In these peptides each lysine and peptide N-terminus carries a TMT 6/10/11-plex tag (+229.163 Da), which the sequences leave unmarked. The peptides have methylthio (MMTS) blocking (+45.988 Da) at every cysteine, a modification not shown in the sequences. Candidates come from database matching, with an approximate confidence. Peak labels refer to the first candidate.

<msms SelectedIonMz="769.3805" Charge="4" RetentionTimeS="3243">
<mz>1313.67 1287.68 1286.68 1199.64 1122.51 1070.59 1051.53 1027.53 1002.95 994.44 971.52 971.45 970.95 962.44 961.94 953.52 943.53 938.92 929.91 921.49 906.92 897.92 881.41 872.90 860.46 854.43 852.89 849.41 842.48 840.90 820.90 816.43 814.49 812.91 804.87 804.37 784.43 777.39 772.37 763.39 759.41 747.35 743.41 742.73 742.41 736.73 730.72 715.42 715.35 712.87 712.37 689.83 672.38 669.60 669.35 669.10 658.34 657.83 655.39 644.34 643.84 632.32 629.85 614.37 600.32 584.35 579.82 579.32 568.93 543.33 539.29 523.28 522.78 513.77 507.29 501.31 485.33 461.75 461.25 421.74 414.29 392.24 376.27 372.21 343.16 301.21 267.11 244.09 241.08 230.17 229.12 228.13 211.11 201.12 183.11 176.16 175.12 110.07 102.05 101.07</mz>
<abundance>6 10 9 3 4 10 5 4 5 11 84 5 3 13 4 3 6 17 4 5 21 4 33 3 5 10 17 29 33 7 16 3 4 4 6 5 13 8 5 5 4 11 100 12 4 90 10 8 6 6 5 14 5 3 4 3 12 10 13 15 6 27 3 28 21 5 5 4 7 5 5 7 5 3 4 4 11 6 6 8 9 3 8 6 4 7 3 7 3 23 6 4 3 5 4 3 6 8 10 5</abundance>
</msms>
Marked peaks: 376.27 (y1 +K), 632.32 (y9^2), 689.83 (y10^2 +D), 747.35 (y11^2 +D), 804.37 (y12^2 +N), 852.89 (y13^2 +P), 568.93 (y13^3), 881.41 (y14^2 +G), 938.92 (y15^2 +D), 1002.95 (y16^2 +Q), 301.21 (b1 +A), 414.29 (b2 +L), 485.33 (b3 +A), 614.37 (b4 +E), 743.41 (b5 +E), 842.48 (b6 +V), 971.52 (b7 +E), 1070.59 (b8 +V), 1313.67 (b10 +QD), 872.90 (y14-NH3^2), 929.91 (y15-H2O^2), 994.44 (y16-NH3^2), 953.52 (b7-H2O), 715.42 (a5), 814.49 (a6), 943.53 (a7), 201.12 (internal EV-CO), 211.11 (internal EV-H2O), 228.13 (internal VQ), 229.12 (internal EV), 244.09 (internal QD), 343.16 (internal VQD), 101.07 (imm(Q)), 102.05 (imm(E)), 230.17 (cleaved tag), 804.87 (y12^2+i)
Interpretation: ALAEEVEVQDGPNDDGE[Dehydrated]MFMRPGK
Estimated probability: 45%
Could also be: ALAEEVEVQDGPNDD[Dehydrated]GEMFMRPGK [10%]
The site of the modification is ambiguous.

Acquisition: The biological material was derived from Mus musculus. Sample conditions: strain: C57BL/6J; material: quadriceps muscle; extract: TiO2 phosphopeptide enrichment (acetyl-lysine flow-through); sex: female; mixed groups: young, aged, aged + Corylin, pooled reference. Digestion protease: trypsin. The mass spectrometer was Orbitrap Fusion Lumos.